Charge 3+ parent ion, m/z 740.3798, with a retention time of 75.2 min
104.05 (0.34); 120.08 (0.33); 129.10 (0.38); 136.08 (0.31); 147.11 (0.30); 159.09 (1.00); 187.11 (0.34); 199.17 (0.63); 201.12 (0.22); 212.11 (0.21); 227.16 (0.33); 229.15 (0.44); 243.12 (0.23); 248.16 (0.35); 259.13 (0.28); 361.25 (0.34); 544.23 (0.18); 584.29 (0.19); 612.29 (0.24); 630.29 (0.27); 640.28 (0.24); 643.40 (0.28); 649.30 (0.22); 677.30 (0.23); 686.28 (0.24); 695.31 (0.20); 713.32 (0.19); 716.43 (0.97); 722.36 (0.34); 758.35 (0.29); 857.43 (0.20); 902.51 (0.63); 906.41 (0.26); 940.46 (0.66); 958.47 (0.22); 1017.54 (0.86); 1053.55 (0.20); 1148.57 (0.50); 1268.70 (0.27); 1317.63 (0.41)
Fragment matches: 147.11: y1 +K | 248.16: y2 +T | 361.25: y3 +I | 716.43: y7 | 902.51: y8 +W | 1017.54: y9 +D | 1148.57: y10 +M | 758.35: b7 | 857.43: b8 +V | 958.47: b9 +T | 1317.63: b12 +LMD | 940.46: b9-H2O | 1053.55: b10-H2O | 104.05: immonium M | 159.09: immonium W
Peptide: LLSEGEEVTLMDWGNAIITK
P(correct): 99%
Mods: none
Calculated mass: 2218.1191 Da
Matched intensity: 51%
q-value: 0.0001
Order not fixed by the main ion series: L1-E7, G14-I17

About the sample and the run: The proteins were cleaved with trypsin.